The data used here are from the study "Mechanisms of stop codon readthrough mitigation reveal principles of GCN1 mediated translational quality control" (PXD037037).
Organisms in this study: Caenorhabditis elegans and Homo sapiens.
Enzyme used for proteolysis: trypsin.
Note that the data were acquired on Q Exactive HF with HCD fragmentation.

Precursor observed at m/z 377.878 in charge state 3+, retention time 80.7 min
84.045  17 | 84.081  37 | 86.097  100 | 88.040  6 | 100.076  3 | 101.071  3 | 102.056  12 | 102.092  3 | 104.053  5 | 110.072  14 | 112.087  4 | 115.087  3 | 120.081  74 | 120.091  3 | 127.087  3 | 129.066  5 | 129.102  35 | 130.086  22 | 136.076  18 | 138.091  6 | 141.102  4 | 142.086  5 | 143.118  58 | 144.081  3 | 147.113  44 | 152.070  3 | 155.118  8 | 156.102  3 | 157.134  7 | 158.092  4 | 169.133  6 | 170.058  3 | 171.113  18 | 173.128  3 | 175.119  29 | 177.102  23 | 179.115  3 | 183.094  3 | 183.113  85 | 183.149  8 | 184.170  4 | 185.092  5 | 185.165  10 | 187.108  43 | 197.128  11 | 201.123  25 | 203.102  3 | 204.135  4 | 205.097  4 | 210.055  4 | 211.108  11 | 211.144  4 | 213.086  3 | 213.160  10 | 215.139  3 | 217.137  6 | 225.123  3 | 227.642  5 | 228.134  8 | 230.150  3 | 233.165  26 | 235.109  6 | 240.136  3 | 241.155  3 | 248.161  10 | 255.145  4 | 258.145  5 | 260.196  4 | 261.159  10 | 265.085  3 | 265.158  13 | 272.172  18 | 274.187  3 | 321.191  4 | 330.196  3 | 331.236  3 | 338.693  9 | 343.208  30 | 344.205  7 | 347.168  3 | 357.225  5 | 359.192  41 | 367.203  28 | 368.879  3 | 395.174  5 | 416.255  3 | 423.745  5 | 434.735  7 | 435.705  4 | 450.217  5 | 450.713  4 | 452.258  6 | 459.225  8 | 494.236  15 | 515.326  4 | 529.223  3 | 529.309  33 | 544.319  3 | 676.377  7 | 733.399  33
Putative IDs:
* EVGLGFK[+58.0055]APR | 0.75
* other | 0.25
Explained peaks: 175.119 is y1; 272.172 is y2; 343.208 is y3; 529.309 is y4; 265.158 is y4++; 676.377 is y5; 338.693 is y5++; 733.399 is y6; 367.203 is y6++; 423.745 is y7++; 452.258 is y8++; 158.092 is y1-NH3; 255.145 is y2-NH3; 211.108 is b2-H2O; 102.056 is a1; 201.123 is a2; 258.145 is a3; 228.134 is GLG internal; 84.045 is Imm-E-H2O; 86.097 is Imm-L/I; 112.087 is Imm-R-NH3; 120.081 is Imm-F